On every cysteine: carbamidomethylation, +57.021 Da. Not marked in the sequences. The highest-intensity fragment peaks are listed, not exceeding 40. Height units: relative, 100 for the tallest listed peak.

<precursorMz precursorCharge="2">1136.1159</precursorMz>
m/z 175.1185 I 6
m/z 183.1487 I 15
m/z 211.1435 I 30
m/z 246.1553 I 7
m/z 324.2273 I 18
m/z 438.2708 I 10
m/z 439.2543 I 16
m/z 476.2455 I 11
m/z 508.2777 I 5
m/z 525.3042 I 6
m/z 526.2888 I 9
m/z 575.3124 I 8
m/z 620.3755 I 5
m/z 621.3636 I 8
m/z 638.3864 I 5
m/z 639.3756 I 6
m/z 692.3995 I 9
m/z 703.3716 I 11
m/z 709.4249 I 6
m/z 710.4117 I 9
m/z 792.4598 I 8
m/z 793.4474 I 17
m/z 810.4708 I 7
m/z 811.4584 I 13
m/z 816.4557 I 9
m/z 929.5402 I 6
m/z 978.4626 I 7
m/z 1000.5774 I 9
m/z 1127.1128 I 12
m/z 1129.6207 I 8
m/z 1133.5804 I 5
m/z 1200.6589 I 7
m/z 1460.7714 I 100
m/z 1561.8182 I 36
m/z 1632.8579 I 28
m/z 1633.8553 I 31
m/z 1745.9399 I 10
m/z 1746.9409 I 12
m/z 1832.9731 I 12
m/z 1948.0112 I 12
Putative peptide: PLLN[Deamidated]SLATPYAEALLQVTEAR
ID confidence: 0.80
Alternative assignments: PLLNSLATPYAEALLQVTEAR via the M+1 peak, 0.20
The extra dalton could be deamidation or an isotope peak.
Peak labels for the leading candidate: 175.1185 (y(1)), 183.1487 (a(2)), 211.1435 (b(2)), 246.1553 (y(2)), 324.2273 (b(3)), 439.2543 (b(4)), 476.2455 (y(4)), 508.2777 (b(5)-H2O), 526.2888 (b(5)), 575.3124 (y(5)), 621.3636 (b(6)-H2O), 639.3756 (b(6)), 692.3995 (b(7)-H2O), 703.3716 (y(6)), 710.4117 (b(7)), 793.4474 (b(8)-H2O), 811.4584 (b(8)), 816.4557 (y(7)), 929.5402 (y(8)), 1000.5774 (y(9)), 1127.1128 (prec-H2O^2), 1129.6207 (y(10)), 1200.6589 (y(11)), 1460.7714 (y(13)), 1561.8182 (y(14)), 1632.8579 (y(15)), 1633.8553 (y(15) isotope), 1745.9399 (y(16)), 1746.9409 (y(16) isotope), 1832.9731 (y(17)), 1948.0112 (y(18))

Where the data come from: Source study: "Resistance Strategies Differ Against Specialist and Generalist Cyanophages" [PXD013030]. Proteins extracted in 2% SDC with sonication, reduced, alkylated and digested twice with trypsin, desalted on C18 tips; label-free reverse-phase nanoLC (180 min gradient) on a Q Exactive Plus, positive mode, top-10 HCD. Sample details: organism: Synechococcus; treatment: uninfected. The digesting enzyme was trypsin. The fragments were produced by HCD.